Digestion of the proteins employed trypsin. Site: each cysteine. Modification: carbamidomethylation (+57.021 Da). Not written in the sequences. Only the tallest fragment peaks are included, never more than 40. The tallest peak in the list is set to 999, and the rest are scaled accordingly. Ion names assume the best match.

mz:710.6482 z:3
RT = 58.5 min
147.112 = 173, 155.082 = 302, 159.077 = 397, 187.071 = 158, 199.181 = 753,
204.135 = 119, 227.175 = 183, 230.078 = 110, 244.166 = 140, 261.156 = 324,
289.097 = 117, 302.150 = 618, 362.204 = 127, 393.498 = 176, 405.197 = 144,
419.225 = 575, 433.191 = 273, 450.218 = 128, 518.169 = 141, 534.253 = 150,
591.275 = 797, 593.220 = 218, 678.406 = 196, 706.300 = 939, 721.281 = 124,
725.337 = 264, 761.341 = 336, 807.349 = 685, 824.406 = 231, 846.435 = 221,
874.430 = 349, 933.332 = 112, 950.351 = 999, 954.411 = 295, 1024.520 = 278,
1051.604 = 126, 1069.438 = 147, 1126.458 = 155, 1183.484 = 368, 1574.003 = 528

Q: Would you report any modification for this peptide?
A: Yes, it is modified: deamidation on N14.

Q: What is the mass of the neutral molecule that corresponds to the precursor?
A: Result 2128.923 Da; calc: (m/z − 1.00728) × 3.

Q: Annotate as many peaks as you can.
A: 147.112 [y1] | 204.135 [y2] | 261.156 [y3] | 362.204 [y4] | 419.225 [y5] | 534.253 [y6] | 591.275 [y7] | 706.300 [y8] | 807.349 [y9] | 954.411 [y10] | 1069.438 [y11] | 1126.458 [y12] | 1183.484 [y13] | 227.175 [b2] | 199.181 [a2] | 155.082 [int PG] | 159.077 [int GT] | 230.078 [int GGD] | 289.097 [int CQ] | 302.150 [int PGF] | 433.191 [int PGFM] | 593.220 [int PGFMC] | 721.281 [int PGFMCQ]

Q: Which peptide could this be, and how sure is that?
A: IIPGFMCQGGDFTN[Deamidated]GDGTGGK
Assignment confidence: near certain, 99%

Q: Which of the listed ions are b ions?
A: b2.

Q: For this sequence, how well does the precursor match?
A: We calculate m/z 710.6471, so the error is +1.6 ppm.

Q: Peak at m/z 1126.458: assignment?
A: You are looking at y12 at m/z 1126.458, which corresponds to the last 12 residues (GDFTNGDGTGGK), charge 1+.

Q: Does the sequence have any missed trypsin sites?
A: Zero missed sites.